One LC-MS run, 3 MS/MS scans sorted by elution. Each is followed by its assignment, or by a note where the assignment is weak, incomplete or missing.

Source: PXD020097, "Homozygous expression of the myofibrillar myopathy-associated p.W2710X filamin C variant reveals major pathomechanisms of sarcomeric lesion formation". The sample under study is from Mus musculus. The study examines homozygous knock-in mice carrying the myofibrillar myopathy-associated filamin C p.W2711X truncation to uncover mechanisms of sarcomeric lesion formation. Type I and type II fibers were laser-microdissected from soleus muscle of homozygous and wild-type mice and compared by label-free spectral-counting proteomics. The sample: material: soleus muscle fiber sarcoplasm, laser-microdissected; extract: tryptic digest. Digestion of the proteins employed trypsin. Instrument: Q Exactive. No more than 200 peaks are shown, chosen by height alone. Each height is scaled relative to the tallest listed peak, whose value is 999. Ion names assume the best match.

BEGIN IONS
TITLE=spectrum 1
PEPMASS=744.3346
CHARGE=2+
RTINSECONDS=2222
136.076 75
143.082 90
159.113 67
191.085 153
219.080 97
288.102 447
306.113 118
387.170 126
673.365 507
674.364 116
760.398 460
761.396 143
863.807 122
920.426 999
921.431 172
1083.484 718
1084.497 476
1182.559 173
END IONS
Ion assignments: 673.365 (y6) | 760.398 (y7) | 920.426 (y8) | 1083.484 (y9) | 1182.559 (y10) | 219.080 (b2) | 306.113 (b3) | 288.102 (b3-H2O) | 387.170 (b4-H2O) | 191.085 (a2) | 136.076 (imm(Y)) | 674.364 (y6 M+1) | 761.396 (y7 M+1) | 921.431 (y8 M+1) | 1084.497 (y9 M+1)
Rank 1: SMSVYC[Carbamidomethyl]SPAK[Formyl]SSR (prob. 80%)

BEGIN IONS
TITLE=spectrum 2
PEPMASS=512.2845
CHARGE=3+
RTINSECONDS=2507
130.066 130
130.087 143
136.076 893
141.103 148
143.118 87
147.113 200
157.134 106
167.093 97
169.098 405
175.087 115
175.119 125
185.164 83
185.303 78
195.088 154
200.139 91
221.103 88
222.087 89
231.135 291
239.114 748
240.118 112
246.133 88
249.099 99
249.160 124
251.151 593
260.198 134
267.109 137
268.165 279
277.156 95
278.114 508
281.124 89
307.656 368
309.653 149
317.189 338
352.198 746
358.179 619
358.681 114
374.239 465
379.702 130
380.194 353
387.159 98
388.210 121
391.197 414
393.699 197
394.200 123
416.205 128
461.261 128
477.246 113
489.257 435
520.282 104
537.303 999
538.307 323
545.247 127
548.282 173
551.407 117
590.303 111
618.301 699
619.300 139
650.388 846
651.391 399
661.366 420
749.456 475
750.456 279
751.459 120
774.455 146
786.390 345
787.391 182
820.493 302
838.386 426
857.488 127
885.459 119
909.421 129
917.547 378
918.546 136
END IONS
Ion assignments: 147.113 (y1) | 260.198 (y2) | 374.239 (y3) | 537.303 (y4) | 650.388 (y5) | 749.456 (y6) | 820.493 (y7) | 917.547 (y8) | 239.114 (b2) | 352.198 (b3) | 489.257 (b4) | 618.301 (b5) | 309.653 (b5++) | 358.179 (b6++) | 786.390 (b7) | 393.699 (b7++) | 885.459 (b8) | 130.087 (y1-NH3) | 520.282 (y4-NH3) | 221.103 (b2-H2O) | 461.261 (a4) | 590.303 (a5) | 141.103 (internal PA-CO) | 169.098 (internal PA) | 249.099 (internal HE-H2O) | 249.160 (internal LY-CO) | 251.151 (internal HL) | 267.109 (internal HE) | 268.165 (internal PAV) | 277.156 (internal LY) | 278.114 (internal YN) | 380.194 (internal LHE) | 388.210 (internal HLH) | 391.197 (internal LYN) | 477.246 (internal LHEP) | 136.076 (imm(Y)) | 240.118 (b2 M+1) | 358.681 (b6++ M+1) | 394.200 (b7++ M+1) | 538.307 (y4 M+1) | 619.300 (b5 M+1) | 651.391 (y5 M+1) | 750.456 (y6 M+1) | 751.459 (y6 M+2) | 787.391 (b7 M+1) | 918.546 (y8 M+1)
Rank 1: THLHEPAVLYNLK (prob. 99%)
Explained intensity: 77% | Bond coverage: 11 of 12 | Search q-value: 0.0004 | Cleavage: one end was not made by the enzyme | Order not shown by the fragments: T1-H2

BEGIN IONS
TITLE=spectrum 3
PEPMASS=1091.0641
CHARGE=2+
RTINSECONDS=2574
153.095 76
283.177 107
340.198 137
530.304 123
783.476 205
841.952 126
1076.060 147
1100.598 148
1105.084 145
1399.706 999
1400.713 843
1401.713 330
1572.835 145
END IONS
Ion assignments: -
Rank 1: unknown